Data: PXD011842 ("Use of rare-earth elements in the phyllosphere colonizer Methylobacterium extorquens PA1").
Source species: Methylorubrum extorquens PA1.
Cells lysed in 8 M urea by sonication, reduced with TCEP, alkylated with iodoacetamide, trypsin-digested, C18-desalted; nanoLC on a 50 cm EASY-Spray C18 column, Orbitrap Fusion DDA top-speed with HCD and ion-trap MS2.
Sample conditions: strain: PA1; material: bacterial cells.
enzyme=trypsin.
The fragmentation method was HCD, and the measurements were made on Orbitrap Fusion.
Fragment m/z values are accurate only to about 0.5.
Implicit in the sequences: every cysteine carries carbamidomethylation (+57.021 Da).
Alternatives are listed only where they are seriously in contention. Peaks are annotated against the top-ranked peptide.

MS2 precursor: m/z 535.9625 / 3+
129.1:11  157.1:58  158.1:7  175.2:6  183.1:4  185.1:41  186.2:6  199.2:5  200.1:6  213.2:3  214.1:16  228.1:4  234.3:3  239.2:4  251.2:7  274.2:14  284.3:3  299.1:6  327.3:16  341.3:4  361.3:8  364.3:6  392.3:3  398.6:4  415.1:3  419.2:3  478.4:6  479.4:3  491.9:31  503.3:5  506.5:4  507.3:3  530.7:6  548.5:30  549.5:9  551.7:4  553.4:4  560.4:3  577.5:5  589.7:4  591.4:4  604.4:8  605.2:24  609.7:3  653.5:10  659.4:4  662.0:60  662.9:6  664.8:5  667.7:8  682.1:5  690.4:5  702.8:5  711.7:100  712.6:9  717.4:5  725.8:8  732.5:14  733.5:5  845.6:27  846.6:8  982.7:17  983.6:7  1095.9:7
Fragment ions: 157.1 [a2 or y1-H2O]; 175.2 [y1]; 185.1 [b2]; 284.3 [b3]; 361.3 [y3]; 491.9 [y8++]; 548.5 [y9++]; 604.4 [y5]; 605.2 [y10++]; 662.0 [y11++]; 711.7 [y12++]; 732.5 [y6]; 733.5 [y6 isotope]; 845.6 [y7]; 846.6 [y7 isotope]; 982.7 [y8]; 983.6 [y8 isotope]; 1095.9 [y9]
Likeliest peptide: ALVNILHLQNEGER
Match confidence: confident
Chemical formula: C69H116N22O22; Monoisotopic mass: 1604.8635 Da; Precursor error: +1.4 ppm; Bond coverage: 10 of 13; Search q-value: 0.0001; Source protein: DNA gyrase subunit A (gyrA, A0A1P8QMZ6); Organism: Methylorubrum extorquens; Measured neutral mass: 1604.866 Da; Order not fixed by the main ion series: A1-L2, N10-E11, G12-E13